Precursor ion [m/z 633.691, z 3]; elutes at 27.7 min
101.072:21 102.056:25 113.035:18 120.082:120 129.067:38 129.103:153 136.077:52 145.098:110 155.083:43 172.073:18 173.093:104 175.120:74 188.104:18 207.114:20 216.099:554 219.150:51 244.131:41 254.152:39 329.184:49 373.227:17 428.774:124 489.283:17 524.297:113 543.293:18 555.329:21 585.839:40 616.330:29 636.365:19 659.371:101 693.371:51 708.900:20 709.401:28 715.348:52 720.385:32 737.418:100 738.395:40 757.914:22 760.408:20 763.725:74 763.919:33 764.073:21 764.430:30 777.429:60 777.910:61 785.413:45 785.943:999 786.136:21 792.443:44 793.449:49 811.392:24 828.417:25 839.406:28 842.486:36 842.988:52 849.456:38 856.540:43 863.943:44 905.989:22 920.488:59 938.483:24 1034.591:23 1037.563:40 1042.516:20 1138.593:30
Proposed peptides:
1. TNIPGVFAAGDIRTTPLR (0.99)
Formula: C84H139N25O25; Calculated monoisotopic mass: 1898.0374 Da; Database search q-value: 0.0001; Protein: Thioredoxin reductase (DEACI_2540, A0A8S0X5R1); Protein positions: 263-280; Measured neutral mass: 1898.051 Da; Order not fixed by the main ion series: T1-N2, A8-D11, I12-T15, P16-L17
What each peak is:
101.072 21 internal AG-CO
102.056 25 none
113.035 18 none
120.082 120 imm(F)
129.067 38 internal AG
129.103 153 none
136.077 52 none
145.098 110 none
155.083 43 internal PG
172.073 18 none
173.093 104 none
175.120 74 y1
188.104 18 a2
207.114 20 none
216.099 554 b2
219.150 51 none
244.131 41 none
254.152 39 internal PGV
329.184 49 b3
373.227 17 none
428.774 124 y7++
489.283 17 none
524.297 113 y15+++
543.293 18 internal PGVFAA
555.329 21 none
585.839 40 y11++
616.330 29 none
636.365 19 none
659.371 101 y12++
693.371 51 none
708.900 20 y13++
709.401 28 y13++ M+1
715.348 52 none
720.385 32 none
737.418 100 y14++
738.395 40 none
757.914 22 b15++
760.408 20 none
763.725 74 none
763.919 33 none
764.073 21 none
764.430 30 none
777.429 60 y15-NH3++
777.910 61 none
785.413 45 none
785.943 999 y15++
786.136 21 none
792.443 44 none
793.449 49 none
811.392 24 none
828.417 25 none
839.406 28 none
842.486 36 y16++
842.988 52 y16++ M+1
849.456 38 none
856.540 43 y7
863.943 44 none
905.989 22 none
920.488 59 none
938.483 24 none
1034.591 23 none
1037.563 40 none
1042.516 20 none
1138.593 30 b12-H2O
Probably mixed in: TAATDGYNAIQVGFGEKR (3+, m/z 633.32): 173.093 = b2; 244.131 = b3; 489.283 = y4; 693.371 = y6; 792.443 = y7

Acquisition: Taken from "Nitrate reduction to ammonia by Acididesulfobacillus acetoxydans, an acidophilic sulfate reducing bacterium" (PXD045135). Sampled organism(s): Acididesulfobacillus acetoxydans. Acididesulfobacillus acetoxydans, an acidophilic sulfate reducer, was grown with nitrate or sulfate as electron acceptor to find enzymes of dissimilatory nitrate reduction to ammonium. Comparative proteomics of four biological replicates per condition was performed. Recorded for this sample: strain: DSM 29876; material: cells; medium: anoxic basal medium with glycerol and yeast extract; time: mid-exponential phase; treatment: sulfate as electron acceptor (20 mM sulfate). Proteolysis: trypsin. Spectra from Orbitrap Exploris 480, fragmentation method HCD.